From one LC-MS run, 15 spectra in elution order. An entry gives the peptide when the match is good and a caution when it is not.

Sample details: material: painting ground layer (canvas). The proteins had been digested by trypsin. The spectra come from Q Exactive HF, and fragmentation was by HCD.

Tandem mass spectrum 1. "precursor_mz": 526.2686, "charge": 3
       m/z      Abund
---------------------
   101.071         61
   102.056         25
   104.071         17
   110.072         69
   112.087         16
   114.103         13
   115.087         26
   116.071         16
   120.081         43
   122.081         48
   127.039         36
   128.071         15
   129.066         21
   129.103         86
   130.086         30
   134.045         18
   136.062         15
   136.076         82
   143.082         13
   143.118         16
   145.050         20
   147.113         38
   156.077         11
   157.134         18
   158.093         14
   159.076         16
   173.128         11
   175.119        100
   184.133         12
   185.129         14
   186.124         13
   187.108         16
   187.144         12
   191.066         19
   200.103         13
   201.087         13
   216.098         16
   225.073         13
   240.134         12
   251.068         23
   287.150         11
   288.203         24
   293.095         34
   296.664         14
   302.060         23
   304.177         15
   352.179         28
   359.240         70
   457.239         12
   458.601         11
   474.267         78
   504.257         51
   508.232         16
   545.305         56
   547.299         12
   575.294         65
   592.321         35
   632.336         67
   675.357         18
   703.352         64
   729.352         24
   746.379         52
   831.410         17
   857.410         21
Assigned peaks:
ion	m/z
y1+ +R	175.119
y2+ +I	288.203
y3+ +A	359.240
y4+ +D	474.267
y5+ +A	545.305
y6+ +S	632.336
y7+ +N	746.379
b2+ +FR	304.177
b4+ +AE	504.257
b5+ +A	575.294
b6+ +Q	703.352
b6++	352.179
b7+ +Q	831.410
y1-NH3+	158.093
y4-NH3+	457.239
y7-NH3+	729.352
y8-NH3+	857.410
b2-NH3+	287.150
b9-NH3++	508.232
a5+	547.299
a6+	675.357
int AI-CO	157.134
int SA	159.076
int AI	185.129
int AQ	200.103
int AE	201.087
imm. Q	101.071
imm. E	102.056
imm. R-NH3	112.087
imm. F	120.081
Matches: {"FRAEAQQNSADAIR": "confident, 99%"}
Monoisotopic mass: 1575.7754 Da
Precursor error: +5.4 ppm
Share of listed intensity explained: 55%
Cleavages seen: 11 of 13
Measured neutral mass: 1575.784 Da

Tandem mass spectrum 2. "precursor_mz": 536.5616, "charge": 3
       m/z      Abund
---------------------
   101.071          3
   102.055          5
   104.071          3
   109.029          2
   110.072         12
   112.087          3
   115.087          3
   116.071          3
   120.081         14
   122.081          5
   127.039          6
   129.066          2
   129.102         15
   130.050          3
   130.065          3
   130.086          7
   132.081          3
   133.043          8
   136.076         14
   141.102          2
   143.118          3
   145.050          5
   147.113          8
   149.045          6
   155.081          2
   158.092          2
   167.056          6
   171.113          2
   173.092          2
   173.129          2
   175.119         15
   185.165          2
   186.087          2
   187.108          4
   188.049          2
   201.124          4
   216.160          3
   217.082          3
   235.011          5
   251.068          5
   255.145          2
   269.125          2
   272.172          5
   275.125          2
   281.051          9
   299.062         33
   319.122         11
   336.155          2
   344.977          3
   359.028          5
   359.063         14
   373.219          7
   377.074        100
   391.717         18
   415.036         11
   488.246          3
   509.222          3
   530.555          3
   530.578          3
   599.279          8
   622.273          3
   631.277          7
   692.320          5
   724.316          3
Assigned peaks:
ion	m/z
y1+ +R	175.119
y2+ +P	272.172
y3+ +T	373.219
y4+ +D	488.246
y10++	631.277
y11++ +W	724.316
y1-NH3+	158.092
y2-NH3+	255.145
y10-CH4SO++	599.279
y10-H2O++	622.273
y11-CH4SO++	692.320
a1+	133.043
a2+	319.122
precursor-H2O+++	530.555
imm. E	102.055
imm. R-NH3	112.087
Matches: {"C[+57.0215]WERPEDM[+15.9949]DTPR": "fairly confident, 90%"}
Monoisotopic mass: 1606.6504 Da
Precursor error: +7.8 ppm
Share of listed intensity explained: 19%
Cleavages seen: 6 of 11
Measured neutral mass: 1606.663 Da

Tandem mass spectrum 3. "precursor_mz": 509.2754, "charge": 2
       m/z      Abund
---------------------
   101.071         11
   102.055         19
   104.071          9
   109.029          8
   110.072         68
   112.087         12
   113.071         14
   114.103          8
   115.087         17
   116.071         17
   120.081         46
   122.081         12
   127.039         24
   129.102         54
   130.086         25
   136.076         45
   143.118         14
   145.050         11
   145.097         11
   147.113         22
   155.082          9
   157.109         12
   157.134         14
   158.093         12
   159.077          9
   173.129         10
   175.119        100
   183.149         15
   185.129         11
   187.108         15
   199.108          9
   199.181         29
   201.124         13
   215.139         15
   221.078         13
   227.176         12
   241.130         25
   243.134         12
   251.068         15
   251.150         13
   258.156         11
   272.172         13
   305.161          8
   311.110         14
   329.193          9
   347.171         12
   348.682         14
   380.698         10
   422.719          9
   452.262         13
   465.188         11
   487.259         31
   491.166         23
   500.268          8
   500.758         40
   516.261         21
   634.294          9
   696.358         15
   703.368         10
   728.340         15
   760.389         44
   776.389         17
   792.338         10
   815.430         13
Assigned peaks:
ion	m/z
y1+ +R	175.119
y5+	703.368
y6+ +G	760.389
y6++	380.698
b2+ +TR	258.156
b6+	696.358
b6++	348.682
y1-H2O+	157.109
y1-NH3+	158.093
y2-NH3+	305.161
b2-NH3+	241.130
precursor-H2O++	500.268
precursor-NH3++	500.758
imm. H	110.072
imm. R-NH3	112.087
imm. F	120.081
Matches: {"TRGPFHFR": "fairly confident, 95%"}
Monoisotopic mass: 1016.5304 Da
Precursor error: +5.7 ppm
Share of listed intensity explained: 37%
Cleavages seen: 4 of 7
Measured neutral mass: 1016.536 Da

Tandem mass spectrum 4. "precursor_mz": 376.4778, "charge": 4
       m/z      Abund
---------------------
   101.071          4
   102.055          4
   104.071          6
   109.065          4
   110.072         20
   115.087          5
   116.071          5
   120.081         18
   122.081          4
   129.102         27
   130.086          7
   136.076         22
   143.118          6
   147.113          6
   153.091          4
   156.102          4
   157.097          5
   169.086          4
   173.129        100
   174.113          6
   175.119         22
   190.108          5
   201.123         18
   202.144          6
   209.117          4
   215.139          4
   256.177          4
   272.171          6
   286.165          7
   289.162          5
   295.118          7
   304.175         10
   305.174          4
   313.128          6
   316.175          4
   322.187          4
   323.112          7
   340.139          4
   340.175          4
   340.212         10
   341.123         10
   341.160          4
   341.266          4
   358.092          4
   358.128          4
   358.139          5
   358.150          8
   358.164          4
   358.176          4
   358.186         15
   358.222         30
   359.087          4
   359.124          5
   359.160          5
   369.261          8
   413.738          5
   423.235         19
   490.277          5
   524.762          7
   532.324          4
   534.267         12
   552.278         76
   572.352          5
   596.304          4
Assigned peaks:
ion	m/z
y1+ +R	175.119
y2+ +P	272.171
y5+ +TAK	572.352
b2+ +RV	256.177
b3+ +I	369.261
b4+ +Y	532.324
b2-NH3++	120.081
a3+	341.266
imm. Q	101.071
imm. Y	136.076
Matches: {"RVIYASQLTAKPR": "fairly confident, 90%"}
Monoisotopic mass: 1501.8729 Da
Precursor error: +6.1 ppm
Share of listed intensity explained: 15%
Cleavages seen: 6 of 12
Measured neutral mass: 1501.882 Da

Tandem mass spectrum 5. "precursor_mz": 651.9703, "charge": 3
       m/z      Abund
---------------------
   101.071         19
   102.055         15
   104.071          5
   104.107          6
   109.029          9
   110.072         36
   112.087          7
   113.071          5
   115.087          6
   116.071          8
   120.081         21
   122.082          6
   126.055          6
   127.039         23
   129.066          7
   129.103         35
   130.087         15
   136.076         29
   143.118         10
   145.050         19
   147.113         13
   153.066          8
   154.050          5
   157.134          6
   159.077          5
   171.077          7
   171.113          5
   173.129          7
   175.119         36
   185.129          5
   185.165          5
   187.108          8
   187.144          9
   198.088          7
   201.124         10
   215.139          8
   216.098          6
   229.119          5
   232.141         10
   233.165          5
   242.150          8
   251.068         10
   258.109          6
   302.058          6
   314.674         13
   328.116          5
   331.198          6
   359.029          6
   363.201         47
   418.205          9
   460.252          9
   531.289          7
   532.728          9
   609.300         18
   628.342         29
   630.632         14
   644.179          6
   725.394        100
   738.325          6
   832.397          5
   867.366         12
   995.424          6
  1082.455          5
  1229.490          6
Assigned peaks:
ion	m/z
y1+ +R	175.119
y2+ +G	232.141
y4+ +GE	418.205
y5+ +L	531.289
y6+ +P	628.342
y6++	314.674
y7+ +P	725.394
y7++	363.201
b6+	738.325
b7+ +E	867.366
b8+ +Q	995.424
b9+ +S	1082.455
b10+ +M[+15.9949]	1229.490
b9-H2O++	532.728
precursor-CH4SO+++	630.632
int LG-CO	143.118
int LG	171.113
int QS-H2O	198.088
int QS	216.098
int EQ	258.109
imm. Q	101.071
imm. E	102.055
imm. R-NH3	112.087
imm. Y	136.076
Matches: {"GM[+15.9949]VRDYEQSM[+15.9949]PPLGEGR": "confident, 99%"}
Monoisotopic mass: 1952.8720 Da
Precursor error: +8.7 ppm
Share of listed intensity explained: 51%
Cleavages seen: 10 of 16
Measured neutral mass: 1952.889 Da

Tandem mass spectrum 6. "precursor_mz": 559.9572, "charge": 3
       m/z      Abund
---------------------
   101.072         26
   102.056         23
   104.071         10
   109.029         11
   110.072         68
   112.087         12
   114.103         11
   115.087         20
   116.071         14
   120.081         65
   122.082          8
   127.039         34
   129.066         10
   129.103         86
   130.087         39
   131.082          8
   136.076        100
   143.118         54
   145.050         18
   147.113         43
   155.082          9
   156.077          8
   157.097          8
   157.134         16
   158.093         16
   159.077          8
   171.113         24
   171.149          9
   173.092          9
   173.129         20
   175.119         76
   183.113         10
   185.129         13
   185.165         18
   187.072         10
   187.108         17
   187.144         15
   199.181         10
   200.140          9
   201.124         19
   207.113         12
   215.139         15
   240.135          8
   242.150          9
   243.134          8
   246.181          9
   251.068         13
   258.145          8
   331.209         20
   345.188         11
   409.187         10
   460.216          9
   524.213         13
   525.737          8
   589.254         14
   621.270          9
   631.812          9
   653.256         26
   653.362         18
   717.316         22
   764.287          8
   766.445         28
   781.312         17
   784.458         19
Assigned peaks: -
Matches: not identified
Measured neutral mass: 1676.850 Da

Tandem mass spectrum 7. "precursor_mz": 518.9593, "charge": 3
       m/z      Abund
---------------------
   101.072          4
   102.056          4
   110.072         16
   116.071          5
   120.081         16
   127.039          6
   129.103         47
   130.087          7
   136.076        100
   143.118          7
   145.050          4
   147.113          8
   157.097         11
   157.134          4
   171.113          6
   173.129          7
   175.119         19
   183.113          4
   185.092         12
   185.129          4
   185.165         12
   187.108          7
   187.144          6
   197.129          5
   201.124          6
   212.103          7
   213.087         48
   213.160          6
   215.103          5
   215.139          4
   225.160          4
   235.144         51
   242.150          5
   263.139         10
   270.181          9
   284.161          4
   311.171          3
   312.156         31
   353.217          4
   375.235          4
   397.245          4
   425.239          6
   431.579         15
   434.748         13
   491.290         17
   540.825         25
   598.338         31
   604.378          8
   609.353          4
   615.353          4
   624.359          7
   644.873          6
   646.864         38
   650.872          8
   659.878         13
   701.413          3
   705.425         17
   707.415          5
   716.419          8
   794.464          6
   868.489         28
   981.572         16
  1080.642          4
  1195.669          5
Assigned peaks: -
Matches: no reliable match
Measured neutral mass: 1553.856 Da

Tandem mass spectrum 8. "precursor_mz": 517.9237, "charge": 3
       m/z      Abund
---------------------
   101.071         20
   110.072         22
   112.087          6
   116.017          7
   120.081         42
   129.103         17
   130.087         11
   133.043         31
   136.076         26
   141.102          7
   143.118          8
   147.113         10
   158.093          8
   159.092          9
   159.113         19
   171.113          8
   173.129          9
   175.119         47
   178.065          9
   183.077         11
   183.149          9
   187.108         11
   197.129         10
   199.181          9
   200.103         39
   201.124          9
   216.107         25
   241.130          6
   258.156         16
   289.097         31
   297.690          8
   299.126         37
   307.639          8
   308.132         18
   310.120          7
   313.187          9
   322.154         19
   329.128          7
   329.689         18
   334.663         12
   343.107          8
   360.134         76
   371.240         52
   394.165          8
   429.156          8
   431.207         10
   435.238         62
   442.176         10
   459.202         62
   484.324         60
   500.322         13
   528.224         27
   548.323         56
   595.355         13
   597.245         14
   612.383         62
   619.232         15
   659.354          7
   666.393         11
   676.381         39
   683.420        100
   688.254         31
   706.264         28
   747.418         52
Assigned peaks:
ion	m/z
y1+ +R	175.119
y2+ +M[+15.9949]	322.154
y3+ +I	435.238
y4+ +I	548.323
y5+ +Q	676.381
y6+ +A	747.418
b2+ +C[+57.0215]Q	289.097
b3+ +A	360.134
b4+ +V	459.202
b5+ +C[+57.0215]	619.232
b6+ +S	706.264
y1-NH3+	158.093
y2-CH4SO+	258.156
y3-CH4SO+	371.240
y4-CH4SO+	484.324
y5-CH4SO+	612.383
y5-NH3+	659.354
y6-CH4SO+	683.420
b3-NH3+	343.107
b4-NH3+	442.176
b6-H2O+	688.254
a1+	133.043
a4+	431.207
int AQI	313.187
imm. Q	101.071
imm. R-NH3	112.087
Matches: {"C[+57.0215]QAVC[+57.0215]SVAQIIM[+15.9949]R": "confident, 99%"}
Monoisotopic mass: 1550.7367 Da
Precursor error: +8.1 ppm
Share of listed intensity explained: 63%
Cleavages seen: 11 of 12
Measured neutral mass: 1550.749 Da

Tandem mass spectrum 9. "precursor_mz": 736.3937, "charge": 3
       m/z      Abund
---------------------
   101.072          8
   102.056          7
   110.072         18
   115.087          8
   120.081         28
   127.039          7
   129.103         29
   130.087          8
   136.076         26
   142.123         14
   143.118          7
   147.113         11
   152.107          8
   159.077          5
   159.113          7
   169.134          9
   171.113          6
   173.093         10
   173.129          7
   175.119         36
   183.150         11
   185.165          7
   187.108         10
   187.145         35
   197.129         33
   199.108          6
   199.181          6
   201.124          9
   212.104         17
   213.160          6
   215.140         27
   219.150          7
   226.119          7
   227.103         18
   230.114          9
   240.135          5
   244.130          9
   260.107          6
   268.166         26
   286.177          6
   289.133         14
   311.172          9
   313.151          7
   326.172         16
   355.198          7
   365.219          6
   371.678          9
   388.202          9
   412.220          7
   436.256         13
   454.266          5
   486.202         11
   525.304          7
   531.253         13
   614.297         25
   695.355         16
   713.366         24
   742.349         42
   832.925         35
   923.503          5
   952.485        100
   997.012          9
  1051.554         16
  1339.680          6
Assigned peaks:
ion	m/z
y1+ +R	175.119
y5+	531.253
y7+ +PN	742.349
y7++	371.678
y9+ +PI	952.485
y10+ +V	1051.554
y12+ +C[+57.0215]K	1339.680
y15++ +PEV	832.925
y19++	997.012
b2+ +LT	215.140
b3+ +A	286.177
b2-H2O+	197.129
b3-H2O+	268.166
b6-H2O+	525.304
a2+	187.145
int AS	159.077
int SV-CO	159.113
int TA	173.093
int SV	187.108
int PE-CO	199.108
int PN	212.104
int TAA-H2O	226.119
int PE	227.103
int AAS	230.114
int TAA	244.130
int VC[+57.0215]	260.107
int C[+57.0215]K	289.133
int VPE	326.172
int ASVP	355.198
int VC[+57.0215]K	388.202
int PEVC[+57.0215]	486.202
int PEVC[+57.0215]K	614.297
int PEVC[+57.0215]KV	713.366
imm. E	102.056
Matches: {"LTAASVPEVC[+57.0215]KVPIPNPSGDR": "fairly confident, 90%"}
Monoisotopic mass: 2206.1416 Da
Precursor error: +8.0 ppm
Share of listed intensity explained: 66%
Cleavages seen: 9 of 20
Measured neutral mass: 2206.159 Da

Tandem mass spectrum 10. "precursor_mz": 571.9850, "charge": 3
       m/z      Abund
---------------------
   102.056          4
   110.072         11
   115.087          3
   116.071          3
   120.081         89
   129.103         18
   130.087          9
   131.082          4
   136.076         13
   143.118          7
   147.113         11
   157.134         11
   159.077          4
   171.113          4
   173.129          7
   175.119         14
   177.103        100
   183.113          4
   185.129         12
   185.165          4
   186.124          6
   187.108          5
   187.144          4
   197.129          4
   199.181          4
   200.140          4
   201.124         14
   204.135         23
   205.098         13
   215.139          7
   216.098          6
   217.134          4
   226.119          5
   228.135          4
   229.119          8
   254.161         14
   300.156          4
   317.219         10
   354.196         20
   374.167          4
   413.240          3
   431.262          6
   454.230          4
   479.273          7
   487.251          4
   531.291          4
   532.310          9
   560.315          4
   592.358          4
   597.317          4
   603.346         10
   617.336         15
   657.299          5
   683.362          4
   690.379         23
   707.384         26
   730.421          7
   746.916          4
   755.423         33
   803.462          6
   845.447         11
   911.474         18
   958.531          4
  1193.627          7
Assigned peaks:
ion	m/z
y1+ +K	147.113
y2+ +G	204.135
y3+ +I	317.219
y4+ +N	431.262
y5+ +T	532.310
y6+ +A	603.346
y7+ +S	690.379
y8+ +I	803.462
y14++	755.423
b2+ +GF	205.098
b6+	683.362
b8+ +LD	911.474
y1-H2O+	129.103
y1-NH3+	130.087
y2-H2O+	186.124
y2-NH3+	187.108
y14-NH3++	746.916
a2+	177.103
int SA-CO	131.082
int IG-CO	143.118
int SA	159.077
int IG	171.113
int IS-CO	173.129
int IS-H2O	183.113
int NI-CO	200.140
int IS	201.124
int TN	216.098
int PQ	226.119
int NI	228.135
int LD	229.119
int PR	254.161
int SATN	374.167
int PQLD	454.230
int PRPQ	479.273
int PRPQL	592.358
int PRPQLD	707.384
imm. F	120.081
Matches: {"GFPRPQLDISATNIGK": "confident, 99%"}
Monoisotopic mass: 1712.9210 Da
Precursor error: +7.1 ppm
Share of listed intensity explained: 74%
Cleavages seen: 10 of 15
Measured neutral mass: 1712.933 Da

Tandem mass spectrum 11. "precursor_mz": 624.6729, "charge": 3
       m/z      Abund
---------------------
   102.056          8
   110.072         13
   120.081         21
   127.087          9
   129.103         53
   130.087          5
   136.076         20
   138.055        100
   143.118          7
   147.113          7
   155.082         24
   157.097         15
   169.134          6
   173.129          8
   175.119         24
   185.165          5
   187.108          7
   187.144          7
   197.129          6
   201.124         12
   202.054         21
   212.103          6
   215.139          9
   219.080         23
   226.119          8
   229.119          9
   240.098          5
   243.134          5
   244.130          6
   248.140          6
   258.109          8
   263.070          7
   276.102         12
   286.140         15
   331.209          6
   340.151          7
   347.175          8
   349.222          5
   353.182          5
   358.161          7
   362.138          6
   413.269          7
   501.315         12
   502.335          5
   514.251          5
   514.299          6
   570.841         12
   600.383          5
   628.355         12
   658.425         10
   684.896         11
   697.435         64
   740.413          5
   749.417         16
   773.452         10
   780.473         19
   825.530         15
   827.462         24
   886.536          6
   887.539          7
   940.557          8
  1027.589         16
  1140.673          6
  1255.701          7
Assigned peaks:
ion	m/z
y1+ +R	175.119
y3+ +GV	331.209
y5+ +GL	501.315
y6+ +V	600.383
y7+ +P	697.435
y7++	349.222
y8+ +K	825.530
y8++	413.269
y9+ +D	940.557
y10+ +S	1027.589
y10++	514.299
y11+ +L	1140.673
y11++	570.841
y12+ +D	1255.701
y12++	628.355
y13++ +L	684.896
y14++ +E	749.417
y16++ +GV	827.462
b2+ +AM[+15.9949]	219.080
b3+ +G	276.102
y14-H2O++	740.413
b2-CH4SO+	155.082
b3-CH4SO+	212.103
int GVE	286.140
int ELD-H2O	340.151
int ELD	358.161
imm. E	102.056
Matches: {"AM[+15.9949]GVELDLSDKPVGLGVR": "confident, 99%"}
Monoisotopic mass: 1870.9822 Da
Precursor error: +7.8 ppm
Share of listed intensity explained: 44%
Cleavages seen: 14 of 17
Measured neutral mass: 1870.997 Da

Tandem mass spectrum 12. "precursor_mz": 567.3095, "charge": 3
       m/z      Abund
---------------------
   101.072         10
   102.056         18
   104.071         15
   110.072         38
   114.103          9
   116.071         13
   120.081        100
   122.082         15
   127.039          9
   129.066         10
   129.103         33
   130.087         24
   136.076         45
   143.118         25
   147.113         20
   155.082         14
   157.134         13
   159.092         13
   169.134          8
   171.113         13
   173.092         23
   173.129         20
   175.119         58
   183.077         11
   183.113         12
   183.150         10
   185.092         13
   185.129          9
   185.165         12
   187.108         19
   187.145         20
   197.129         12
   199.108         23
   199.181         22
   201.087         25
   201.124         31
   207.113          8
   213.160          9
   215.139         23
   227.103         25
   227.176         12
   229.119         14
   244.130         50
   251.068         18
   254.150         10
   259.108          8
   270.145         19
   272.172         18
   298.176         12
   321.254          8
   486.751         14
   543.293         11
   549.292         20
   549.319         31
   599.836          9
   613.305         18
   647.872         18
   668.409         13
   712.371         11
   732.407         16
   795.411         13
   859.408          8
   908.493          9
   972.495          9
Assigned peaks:
ion	m/z
y1+ +R	175.119
y5+	613.305
y6+ +V	712.371
y7+ +M[+15.9949]	859.408
y8+ +L	972.495
y8++	486.751
y9++ +L	543.293
y10++ +L	599.836
b2+ +EA	201.087
y7-CH4SO+	795.411
y8-CH4SO+	908.493
b2-H2O+	183.077
a1+	102.056
a2+	173.092
imm. H	110.072
Matches: {"EAVTTLLLM[+15.9949]VHEATR": "confident, 99%"}
Monoisotopic mass: 1698.8975 Da
Precursor error: +5.4 ppm
Share of listed intensity explained: 23%
Cleavages seen: 8 of 14
Measured neutral mass: 1698.907 Da

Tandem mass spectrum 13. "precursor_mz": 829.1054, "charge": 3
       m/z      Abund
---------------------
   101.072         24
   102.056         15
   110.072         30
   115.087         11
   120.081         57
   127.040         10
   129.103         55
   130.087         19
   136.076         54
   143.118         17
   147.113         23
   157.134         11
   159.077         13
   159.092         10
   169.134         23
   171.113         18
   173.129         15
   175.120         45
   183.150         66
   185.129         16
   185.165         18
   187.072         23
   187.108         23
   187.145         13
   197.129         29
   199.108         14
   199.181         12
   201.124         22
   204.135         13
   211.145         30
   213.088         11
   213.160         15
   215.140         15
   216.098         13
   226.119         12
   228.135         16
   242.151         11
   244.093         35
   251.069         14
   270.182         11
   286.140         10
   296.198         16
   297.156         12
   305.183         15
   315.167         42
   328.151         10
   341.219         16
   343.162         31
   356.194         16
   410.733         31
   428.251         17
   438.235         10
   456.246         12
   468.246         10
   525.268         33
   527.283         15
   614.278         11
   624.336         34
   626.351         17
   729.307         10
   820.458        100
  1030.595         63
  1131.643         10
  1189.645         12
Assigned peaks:
ion	m/z
y1+ +K	147.113
y2+ +G	204.135
y3+ +T	305.183
y4+ +Y	468.246
y5+ +G	525.268
y6+ +V	624.336
y8+ +PV	820.458
y8++	410.733
y10+ +PI	1030.595
y11+ +T	1131.643
b2+ +GE	187.072
b3+ +G	244.093
b4+ +V	343.162
b5+ +L	456.246
b6+ +A	527.283
b7+ +V	626.351
y1-H2O+	129.103
y1-NH3+	130.087
y2-NH3+	187.108
b5-H2O+	438.235
a2+	159.077
a3+	216.098
a4+	315.167
a5+	428.251
int AV-CO	143.118
int LA-CO	157.134
int PV-CO	169.134
int AV	171.113
int PI-CO	183.150
int LA	185.129
int VL-CO	185.165
int PV	197.129
int PT	199.108
int PI	211.145
int DP	213.088
int VL	213.160
int GVL	270.182
int EGV	286.140
int PVV	296.198
int PTE	328.151
int GVLA	341.219
int PTETNA	614.278
imm. E	102.056
imm. Y	136.076
Matches: {"GEGVLAVDPTETNATPIPVVGYTGK": "confident, 99%"}
Monoisotopic mass: 2484.2748 Da
Precursor error: +7.9 ppm
Share of listed intensity explained: 74%
Cleavages seen: 15 of 24
Organism: Saccharomyces cerevisiae
Measured neutral mass: 2484.294 Da

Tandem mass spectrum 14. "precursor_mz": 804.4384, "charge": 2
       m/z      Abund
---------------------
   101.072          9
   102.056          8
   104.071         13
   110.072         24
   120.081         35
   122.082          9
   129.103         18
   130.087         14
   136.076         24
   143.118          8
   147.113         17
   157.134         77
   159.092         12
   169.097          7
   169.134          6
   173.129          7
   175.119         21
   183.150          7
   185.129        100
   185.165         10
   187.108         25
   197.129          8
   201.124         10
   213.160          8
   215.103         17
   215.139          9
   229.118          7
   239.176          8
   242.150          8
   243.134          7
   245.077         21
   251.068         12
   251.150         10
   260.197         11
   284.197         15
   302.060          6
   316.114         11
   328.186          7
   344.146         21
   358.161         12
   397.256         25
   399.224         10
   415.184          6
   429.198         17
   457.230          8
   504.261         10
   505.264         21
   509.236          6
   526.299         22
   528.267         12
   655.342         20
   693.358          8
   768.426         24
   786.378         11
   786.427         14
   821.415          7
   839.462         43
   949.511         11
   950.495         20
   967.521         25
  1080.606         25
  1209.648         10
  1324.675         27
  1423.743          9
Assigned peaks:
ion	m/z
y1+ +K	147.113
y2+ +L	260.197
y3+ +H	397.256
y4+ +E	526.299
y5+ +E	655.342
y6+ +L	768.426
y7+ +A	839.462
y8+ +Q	967.521
y9+ +L	1080.606
y10+ +E	1209.648
y11+ +D	1324.675
y12+ +V	1423.743
b2+ +AL	185.129
b3+ +V	284.197
b4+ +D	399.224
b5+ +E	528.267
y1-H2O+	129.103
y1-NH3+	130.087
y8-H2O+	949.511
y8-NH3+	950.495
a2+	157.134
int LV-CO	185.165
int VD-CO	187.108
int LV	213.160
int VD	215.103
int EL-CO	215.139
int LQ	242.150
int EL	243.134
int DE	245.077
int HL	251.150
int LVD	328.186
int VDE	344.146
int DEL	358.161
int LVDE	457.230
int LEEH	509.236
imm. Q	101.072
imm. E	102.056
imm. H	110.072
Matches: {"ALVDELQALEEHLK": "confident, 99%"}
Monoisotopic mass: 1606.8566 Da
Precursor error: +3.5 ppm
Share of listed intensity explained: 71%
Cleavages seen: 12 of 13
Measured neutral mass: 1606.862 Da

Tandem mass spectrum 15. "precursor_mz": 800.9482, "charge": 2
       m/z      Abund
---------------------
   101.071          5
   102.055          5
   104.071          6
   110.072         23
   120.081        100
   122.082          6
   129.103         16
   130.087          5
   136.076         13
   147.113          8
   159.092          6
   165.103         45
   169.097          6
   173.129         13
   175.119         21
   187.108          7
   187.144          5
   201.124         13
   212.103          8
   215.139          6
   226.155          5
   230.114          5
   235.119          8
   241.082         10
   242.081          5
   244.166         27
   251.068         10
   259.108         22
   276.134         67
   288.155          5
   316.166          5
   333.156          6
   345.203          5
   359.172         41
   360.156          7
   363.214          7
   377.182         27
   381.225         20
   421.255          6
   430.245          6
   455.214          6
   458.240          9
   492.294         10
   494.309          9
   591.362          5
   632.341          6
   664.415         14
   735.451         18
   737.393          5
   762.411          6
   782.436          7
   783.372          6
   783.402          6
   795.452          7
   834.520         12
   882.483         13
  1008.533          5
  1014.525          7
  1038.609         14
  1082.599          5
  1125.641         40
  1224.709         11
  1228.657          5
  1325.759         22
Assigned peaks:
ion	m/z
y1+ +K	147.113
y2+ +P	244.166
y3+ +H	381.225
y4+ +L	494.309
y6+ +GL	664.415
y7+ +A	735.451
y8+ +V	834.520
y10+ +GF	1038.609
y11+ +S	1125.641
y12+ +V	1224.709
y13+ +T	1325.759
b2+ +FQ	276.134
b3+ +T	377.182
y1-H2O+	129.103
y1-NH3+	130.087
y2-H2O+	226.155
y3-H2O+	363.214
b2-NH3+	259.108
b3-H2O+	359.172
b3-NH3+	360.156
b4-H2O+	458.240
int VS-H2O	169.097
int TV-CO	173.129
int VS	187.108
int TV	201.124
int QT-H2O	212.103
int QT	230.114
int HP	235.119
int TVS	288.155
int GLLH	421.255
imm. Q	101.071
imm. H	110.072
imm. F	120.081
Matches: {"FQTVSGFVAGLLHPK": "confident, 99%"}
Monoisotopic mass: 1599.8773 Da
Precursor error: +2.8 ppm
Share of listed intensity explained: 70%
Cleavages seen: 11 of 14
Measured neutral mass: 1599.882 Da